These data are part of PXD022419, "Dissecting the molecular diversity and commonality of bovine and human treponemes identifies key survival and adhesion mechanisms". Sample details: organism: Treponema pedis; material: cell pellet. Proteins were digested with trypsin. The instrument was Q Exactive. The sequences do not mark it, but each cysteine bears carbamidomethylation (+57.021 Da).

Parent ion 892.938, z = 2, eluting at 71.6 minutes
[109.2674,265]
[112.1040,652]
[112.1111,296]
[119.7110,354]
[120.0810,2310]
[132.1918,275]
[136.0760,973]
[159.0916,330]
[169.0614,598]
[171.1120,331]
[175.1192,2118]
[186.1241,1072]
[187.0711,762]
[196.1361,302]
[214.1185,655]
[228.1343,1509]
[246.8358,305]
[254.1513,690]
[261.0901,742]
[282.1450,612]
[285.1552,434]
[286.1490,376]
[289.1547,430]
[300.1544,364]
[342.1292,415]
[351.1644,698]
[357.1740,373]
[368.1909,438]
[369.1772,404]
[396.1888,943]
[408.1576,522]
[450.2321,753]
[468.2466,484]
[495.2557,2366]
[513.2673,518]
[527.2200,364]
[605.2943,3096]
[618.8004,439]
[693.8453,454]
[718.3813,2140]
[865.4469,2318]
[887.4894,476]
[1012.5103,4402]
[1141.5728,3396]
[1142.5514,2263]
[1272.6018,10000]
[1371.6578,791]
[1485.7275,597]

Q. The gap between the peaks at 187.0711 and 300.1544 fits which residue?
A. gap=113.0833; residue=leucine or isoleucine (L/I); residue mass=113.0841

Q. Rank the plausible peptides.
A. EGLNVMEFFISTNGAR
Chance of being right: 99%
Also possible: n/a

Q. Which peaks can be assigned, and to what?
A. [(175.1192, "y1+"), (605.2943, "y6+"), (718.3813, "y7+"), (865.4469, "y8+"), (1012.5103, "y9+"), (1141.5728, "y10+"), (1272.6018, "y11+"), (1371.6578, "y12+"), (1485.7275, "y13+"), (187.0711, "b2+"), (300.1544, "b3+"), (513.2673, "b5+"), (286.1490, "y3-NH3+"), (169.0614, "b2-H2O+"), (282.1450, "b3-H2O+"), (396.1888, "b4-H2O+"), (495.2557, "b5-H2O+"), (171.1120, "internal-GL"), (186.1241, "internal-NV-CO"), (214.1185, "internal-NV"), (228.1343, "internal-LN"), (261.0901, "internal-ME"), (285.1552, "internal-GLN"), (408.1576, "internal-MEF"), (120.0810, "imm(F)")]

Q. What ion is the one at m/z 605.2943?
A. m/z 605.2943 is due to y6+, that is, the last 6 residues (STNGAR), charge 1+.

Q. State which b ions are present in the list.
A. b2, b3 and b5.

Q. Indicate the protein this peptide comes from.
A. DNA-directed RNA polymerase subunit beta' (rpoC, S5ZS96, Treponema pedis), residues 734 to 749.

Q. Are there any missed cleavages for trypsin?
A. No site was missed.